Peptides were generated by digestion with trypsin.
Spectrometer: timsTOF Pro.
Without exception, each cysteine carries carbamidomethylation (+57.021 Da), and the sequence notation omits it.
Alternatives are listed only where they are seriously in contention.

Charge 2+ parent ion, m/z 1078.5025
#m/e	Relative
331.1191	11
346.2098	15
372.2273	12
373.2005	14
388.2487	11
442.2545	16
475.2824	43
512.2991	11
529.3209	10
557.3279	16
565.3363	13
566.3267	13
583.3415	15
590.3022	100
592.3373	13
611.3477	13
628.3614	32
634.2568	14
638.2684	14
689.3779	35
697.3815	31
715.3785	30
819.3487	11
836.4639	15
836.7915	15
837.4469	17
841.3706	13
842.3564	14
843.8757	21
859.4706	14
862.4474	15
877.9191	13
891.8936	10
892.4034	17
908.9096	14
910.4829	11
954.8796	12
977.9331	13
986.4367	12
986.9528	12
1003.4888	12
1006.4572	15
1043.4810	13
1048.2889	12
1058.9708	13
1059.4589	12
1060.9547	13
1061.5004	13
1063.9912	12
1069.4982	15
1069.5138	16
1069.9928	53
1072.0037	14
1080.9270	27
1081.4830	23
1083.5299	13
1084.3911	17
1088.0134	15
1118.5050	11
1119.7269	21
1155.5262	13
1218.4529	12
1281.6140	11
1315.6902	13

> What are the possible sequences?
* ALGTTLASCQDSDFVN(deam)SQIK (prob. 0.85)

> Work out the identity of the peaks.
[(388.25, "y(3)"), (475.28, "y(4)"), (557.33, "b(6)"), (590.30, "y(5)"), (628.36, "b(7)"), (689.38, "y(6)"), (697.38, "b(8)-H2O"), (836.46, "y(7)"), (977.93, "y(18)-NH3 2+"), (986.44, "y(18) 2+"), (1003.49, "b(10)"), (1069.51, "prec-H2O 2+"), (1069.99, "prec-NH3 2+"), (1118.51, "b(11)"), (1281.61, "y(11)")]

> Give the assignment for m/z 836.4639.
The peak at m/z 836.4639 is assigned to y(7), which represents the last 7 residues (FVNSQIK), charge 1+.

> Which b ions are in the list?
b6, b7, b10 and b11.

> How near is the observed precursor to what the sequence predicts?
The calculated m/z comes out at 1078.5124, for an error of -9.2 ppm.